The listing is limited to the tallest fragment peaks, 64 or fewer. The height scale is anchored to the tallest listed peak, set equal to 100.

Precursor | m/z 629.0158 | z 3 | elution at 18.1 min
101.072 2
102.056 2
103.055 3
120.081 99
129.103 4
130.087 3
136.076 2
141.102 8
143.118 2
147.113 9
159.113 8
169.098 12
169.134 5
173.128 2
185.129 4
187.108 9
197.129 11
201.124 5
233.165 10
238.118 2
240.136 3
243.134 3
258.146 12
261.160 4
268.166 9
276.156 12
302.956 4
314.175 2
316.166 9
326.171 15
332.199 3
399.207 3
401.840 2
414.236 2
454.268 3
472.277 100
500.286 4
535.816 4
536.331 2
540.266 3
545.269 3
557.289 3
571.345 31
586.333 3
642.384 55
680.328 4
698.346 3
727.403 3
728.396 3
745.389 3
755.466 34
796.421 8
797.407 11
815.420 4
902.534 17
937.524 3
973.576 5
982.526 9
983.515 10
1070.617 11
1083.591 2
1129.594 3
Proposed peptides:
* VSVQLEASPAFLAVPVEK selected as M+1 (confidence 85%)
* something else (confidence 15%)
Chemical formula: C87H142N20O26
Theoretical neutral mass: 1883.0404 Da
Matched intensity: 86%
Source protein: Alpha-2-macroglobulin (A2M, P01023)
Location: 824-841
Organism: Homo sapiens
Observed mass: 1884.026 Da (M+1 peak)
Residues the ladder does not order: V1-S2, V3-Q4, L5-A7, P15-V16
Assignments: 101.072 -> imm. Q, 102.056 -> imm. E, 120.081 -> imm. F, 129.103 -> y1-H2O, 130.087 -> y1-NH3, 147.113 -> y1, 159.113 -> a2, 169.098 -> b2-H2O, 169.134 -> int(VP-CO), 185.129 -> int(LA), 187.108 -> b2, 197.129 -> int(VP), 233.165 -> int(FL-CO), 243.134 -> int(LE), 258.146 -> y2-H2O, 261.160 -> int(FL), 268.166 -> b3-H2O, 276.156 -> y2, 316.166 -> int(PAF), 326.171 -> int(PVE), 332.199 -> int(AFL), 414.236 -> b4, 454.268 -> y4-H2O, 472.277 -> y4, 500.286 -> int(PAFLA), 535.816 -> y10^2, 571.345 -> y5, 642.384 -> y6, 727.403 -> b7, 755.466 -> y7, 796.421 -> b8-H2O, 797.407 -> b8-NH3, 902.534 -> y8, 973.576 -> y9, 982.526 -> b10, 1070.617 -> y10, 1129.594 -> b11

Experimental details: Species of origin: Homo sapiens. Digestion enzyme: trypsin. Fragmented by HCD.